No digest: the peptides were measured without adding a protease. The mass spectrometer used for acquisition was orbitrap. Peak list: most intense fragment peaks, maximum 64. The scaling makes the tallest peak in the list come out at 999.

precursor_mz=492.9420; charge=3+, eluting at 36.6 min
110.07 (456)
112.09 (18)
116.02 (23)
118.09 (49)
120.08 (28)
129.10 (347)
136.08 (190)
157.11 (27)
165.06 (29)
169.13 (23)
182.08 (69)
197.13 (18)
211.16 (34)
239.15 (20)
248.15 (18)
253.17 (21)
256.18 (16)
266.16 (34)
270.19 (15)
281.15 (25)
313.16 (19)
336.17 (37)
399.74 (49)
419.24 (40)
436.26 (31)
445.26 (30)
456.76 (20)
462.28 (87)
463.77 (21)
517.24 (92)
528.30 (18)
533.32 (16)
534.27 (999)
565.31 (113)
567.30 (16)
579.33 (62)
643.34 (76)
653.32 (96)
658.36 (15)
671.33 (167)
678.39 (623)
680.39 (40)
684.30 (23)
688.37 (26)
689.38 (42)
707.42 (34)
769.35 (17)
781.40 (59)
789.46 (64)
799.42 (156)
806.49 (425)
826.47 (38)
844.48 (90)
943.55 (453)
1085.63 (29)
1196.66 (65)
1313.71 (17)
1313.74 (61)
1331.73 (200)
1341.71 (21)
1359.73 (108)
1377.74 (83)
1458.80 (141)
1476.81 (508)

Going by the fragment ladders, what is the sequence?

Converting the precursor at m/z 492.9420 (3+) to neutral mass gives 1475.804 Da.

y series, read from the C-terminus, starting from water plus a proton (19.018):
y1 118.09: +99.07 = V
y2 281.15: +163.06 = Y
y4 565.31: +284.16 = tentatively Q + R, order unknown
y5 678.39: +113.08 = L/I
y6 806.49: +128.10 = K
y7 943.55: +137.06 = H
Gap from the last y ion to MH+: 533.26 = a gap, left open

b ions, from the N-terminus, starting at a proton (1.007):
b2 256.18: +255.17 = tentatively R + V, order unknown
b3 419.24: +163.06 = Y
b4 534.27: +115.03 = D
b5 671.33: +137.06 = H
b6 799.42: +128.09 = K
b 1196.66: +397.24 = a gap, left open
b 1359.73: +163.07 = Y
What is left from the last b ion to MH+ less water: 99.07 = V

Putting the steps together: {255.17}YDHKL{284.16}YV. This is not a full sequence. Any L could be I.

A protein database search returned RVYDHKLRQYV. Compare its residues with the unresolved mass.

255.17 Da is RV, whose residues add up to 255.170.
284.16 Da is RQ, whose residues add up to 284.160.
Calculated mass 1475.800 Da; observed 1475.804 Da.

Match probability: 0.99
Ions assigned: 534.27 b4, 678.39 y5, 1476.81 prec, 110.07 imm. H, 943.55 y7, 806.49 y6, 1331.73 a10, 136.08 imm. Y, 671.33 b5, 799.42 b6, 565.31 y4, 1359.73 b10, 653.32 b5-H2O, 517.24 b4-NH3, 643.34 a5, 1196.66 b9, 789.46 y6-NH3, 118.09 y1, 419.24 b3, 336.17 b5++, 266.16 internal-HK, 281.15 y2, 1341.71 b10-H2O, 463.77 y7-NH3++, 456.76 b7++, 239.15 b2-NH3, 112.09 imm. R-NH3, 256.18 b2, 270.19 internal-LR